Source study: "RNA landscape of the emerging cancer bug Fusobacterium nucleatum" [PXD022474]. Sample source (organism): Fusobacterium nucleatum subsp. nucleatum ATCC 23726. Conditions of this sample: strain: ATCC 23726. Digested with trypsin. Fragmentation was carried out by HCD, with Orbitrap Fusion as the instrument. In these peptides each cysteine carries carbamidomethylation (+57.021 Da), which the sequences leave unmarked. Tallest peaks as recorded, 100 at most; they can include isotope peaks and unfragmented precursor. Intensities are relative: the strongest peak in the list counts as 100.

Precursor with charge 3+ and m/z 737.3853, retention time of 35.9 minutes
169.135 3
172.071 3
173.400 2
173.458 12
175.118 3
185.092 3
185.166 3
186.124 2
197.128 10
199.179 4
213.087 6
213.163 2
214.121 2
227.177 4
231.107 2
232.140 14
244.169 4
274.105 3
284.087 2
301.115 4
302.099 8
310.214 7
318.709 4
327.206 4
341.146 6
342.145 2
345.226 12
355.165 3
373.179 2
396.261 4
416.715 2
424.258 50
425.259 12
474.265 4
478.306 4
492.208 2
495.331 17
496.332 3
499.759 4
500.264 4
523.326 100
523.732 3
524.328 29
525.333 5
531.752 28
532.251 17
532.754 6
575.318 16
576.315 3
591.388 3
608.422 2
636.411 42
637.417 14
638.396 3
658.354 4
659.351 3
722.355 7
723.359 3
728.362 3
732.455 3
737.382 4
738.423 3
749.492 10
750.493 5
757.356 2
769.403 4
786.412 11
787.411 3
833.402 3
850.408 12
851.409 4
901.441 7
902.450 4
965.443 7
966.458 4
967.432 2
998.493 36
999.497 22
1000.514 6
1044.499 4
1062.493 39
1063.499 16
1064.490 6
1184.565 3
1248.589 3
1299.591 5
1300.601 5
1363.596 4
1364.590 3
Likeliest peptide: (+26.02)-LGLNVLLVNGEPDQM(+15.99)TEIGR - fairly confident, 90%
Mods: an acetaldehyde adduct on the N-terminus and oxidation on M15
Monoisotopic mass: 2209.1413 Da
Bond coverage: 15 of 19
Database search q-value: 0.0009
Source protein: N-acetyl sugar amidotransferase (HMPREF0397_1941, D5RFF6)
Location: 83-102
Observed mass: 2209.134 Da
Stretches of unproven order: L1-G2, V8-E11
Fragment ions: a2 (169.14), int NG (172.07), y1 (175.12), int PD-CO (185.09), int VL-CO (185.17), int NV-CO (186.12), b2 (197.13), int LL-CO (199.18), int PD (213.09), int VL (213.16), int NV (214.12), int LL (227.18), y2 (232.14), int NGE (301.12), b3 (310.21), int LNV (327.21), int PDQ (341.15), y3 (345.23), a4 (396.26), b4 (424.26), b4+i (425.26), y4 (474.27), a5 (495.33), a5+i (496.33), b5 (523.33), b5+i (524.33), b5+2i (525.33), y9^2 (531.75), y9^2+i (532.25), y9^2+2i (532.75), y5 (575.32), y5+i (576.32), b6 (636.41), b6+i (637.42), y6-CH4SO (658.35), y6-CH4SO+i (659.35), y6 (722.36), y6+i (723.36), b7 (749.49), b7+i (750.49), y7-CH4SO (786.41), y7-CH4SO+i (787.41), y7 (850.41), y7+i (851.41), y8-CH4SO (901.44), y8-CH4SO+i (902.45), y8 (965.44), y9-CH4SO (998.49), y9-CH4SO+i (999.50), y9-H2O (1044.50), y9 (1062.49), y9+i (1063.50), y11-CH4SO (1184.57)